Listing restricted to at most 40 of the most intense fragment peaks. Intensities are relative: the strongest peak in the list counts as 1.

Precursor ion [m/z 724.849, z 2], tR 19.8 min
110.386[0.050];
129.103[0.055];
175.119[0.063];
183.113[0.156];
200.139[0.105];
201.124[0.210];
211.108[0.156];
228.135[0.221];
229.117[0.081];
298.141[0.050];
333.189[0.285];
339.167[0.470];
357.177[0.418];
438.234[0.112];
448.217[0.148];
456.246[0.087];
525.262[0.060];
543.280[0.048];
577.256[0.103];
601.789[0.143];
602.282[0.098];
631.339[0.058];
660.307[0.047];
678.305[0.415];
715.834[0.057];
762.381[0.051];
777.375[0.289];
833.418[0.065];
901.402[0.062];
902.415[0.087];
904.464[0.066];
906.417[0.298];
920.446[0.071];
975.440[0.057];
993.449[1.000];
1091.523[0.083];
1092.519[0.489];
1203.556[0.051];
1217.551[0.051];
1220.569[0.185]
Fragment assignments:
- 175.119: y1
- 200.139: VQ-CO internal
- 201.124: a2
- 211.108: b2-H2O
- 228.135: VQ internal
- 229.117: b2
- 333.189: y3
- 339.167: b3-H2O
- 357.177: b3
- 438.234: b4-H2O
- 448.217: y4
- 456.246: b4
- 525.262: b5-H2O
- 543.280: b5
- 577.256: y5
- 601.789: y11-H2O++
- 602.282: y11-NH3++
- 678.305: y6
- 715.834: prec-H2O++
- 777.375: y7
- 906.417: y8
- 975.440: y9-H2O
- 993.449: y9
- 1092.519: y10
- 1220.569: y11
What it could be:
#1 EVQVSEVTEN[Deamidated]SAR | high, 99%
Modified residues: deamidation on N10 | Elemental formula: C58H97N17O26 | Calculated monoisotopic mass: 1447.6791 Da | Matched intensity: 85% | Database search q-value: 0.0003 | Observed mass: 1447.683 Da

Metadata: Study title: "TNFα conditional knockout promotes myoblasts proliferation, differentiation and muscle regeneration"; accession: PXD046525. Material from Mus musculus was analysed. Nuclear/cytoplasmic protein kit extraction, sonication, acetone precipitation, trypsin digestion, DTT/IAA; nanoLC (EASY-nLC 1200, 25 cm C18, 90 min gradient) on Orbitrap Exploris 480 with FAIMS (-45/-65 V), DDA top-25 HCD. Sample conditions: material: primary myoblasts; genotype: floxed control (Tnf flox); time: 2 days differentiation; extract: nuclear protein fraction. Peptides were generated by digestion with trypsin. Instrument: Orbitrap Exploris 480; fragmentation: HCD.